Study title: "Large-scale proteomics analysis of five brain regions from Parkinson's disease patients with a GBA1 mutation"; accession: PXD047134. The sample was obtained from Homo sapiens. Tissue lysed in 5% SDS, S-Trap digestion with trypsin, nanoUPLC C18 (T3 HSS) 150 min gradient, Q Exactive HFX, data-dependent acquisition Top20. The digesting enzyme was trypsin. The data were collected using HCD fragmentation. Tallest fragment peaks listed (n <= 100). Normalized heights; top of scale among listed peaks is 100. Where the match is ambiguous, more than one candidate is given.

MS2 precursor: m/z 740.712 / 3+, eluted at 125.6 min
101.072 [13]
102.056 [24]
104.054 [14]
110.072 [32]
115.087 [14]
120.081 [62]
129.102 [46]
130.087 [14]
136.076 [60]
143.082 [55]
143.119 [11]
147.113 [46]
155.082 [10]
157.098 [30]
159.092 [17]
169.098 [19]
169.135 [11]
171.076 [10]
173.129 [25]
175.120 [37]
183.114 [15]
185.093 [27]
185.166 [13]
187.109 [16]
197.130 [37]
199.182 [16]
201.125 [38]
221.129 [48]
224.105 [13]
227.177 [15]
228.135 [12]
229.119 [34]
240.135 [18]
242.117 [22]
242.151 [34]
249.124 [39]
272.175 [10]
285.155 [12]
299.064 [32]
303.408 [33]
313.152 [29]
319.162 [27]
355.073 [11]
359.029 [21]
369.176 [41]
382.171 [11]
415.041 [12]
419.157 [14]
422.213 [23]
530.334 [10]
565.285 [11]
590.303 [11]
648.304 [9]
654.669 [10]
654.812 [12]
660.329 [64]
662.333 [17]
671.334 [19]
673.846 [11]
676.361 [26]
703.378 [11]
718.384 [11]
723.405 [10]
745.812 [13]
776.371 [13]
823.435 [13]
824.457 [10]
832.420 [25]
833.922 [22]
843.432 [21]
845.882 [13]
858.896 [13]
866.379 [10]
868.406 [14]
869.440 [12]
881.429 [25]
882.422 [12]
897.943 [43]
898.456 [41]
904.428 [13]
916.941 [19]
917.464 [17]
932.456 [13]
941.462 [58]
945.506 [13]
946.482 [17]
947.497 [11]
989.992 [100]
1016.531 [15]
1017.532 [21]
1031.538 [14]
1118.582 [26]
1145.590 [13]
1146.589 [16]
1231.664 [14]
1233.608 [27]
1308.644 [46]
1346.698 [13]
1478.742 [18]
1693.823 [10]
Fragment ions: 147.113: y1+ +K, 319.162: y3+ +GD, 703.378: y6+ +LRD, 832.420: y7+ +E, 945.506: y8+ +L, 1016.531: y9+ +A, 1145.590: y10+ +E, 1308.644: y11+ +Y, 1478.742: y13+ +GI, 833.922: y15++ +ST, 869.440: y16++ +A, 897.943: y17++ +G, 941.462: y18++ +S, 989.992: y19++ +P, 660.329: y19+++, 143.082: b2+ +AA, 242.151: b3+ +V, 129.102: y1-H2O+, 130.087: y1-NH3+, 932.456: y18-H2O++, 115.087: a2+, 224.105: PSG-H2O internal, 242.117: PSG internal, 313.152: PSGA internal, 102.056: E immonium, 136.076: Y immonium, 1146.589: y10+ 13C
Call: AAVPSGASTGIYEALELRDGDK (0.99)
Mods: none
Molecular formula: C95H154N26O35
Explained intensity: 38%
Backbone bonds with an ion: 15 of 21
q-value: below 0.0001
Measured neutral mass: 2219.114 Da
Order not fixed by the main ion series: S8-T9, G10-I11, L17-D19, G20-D21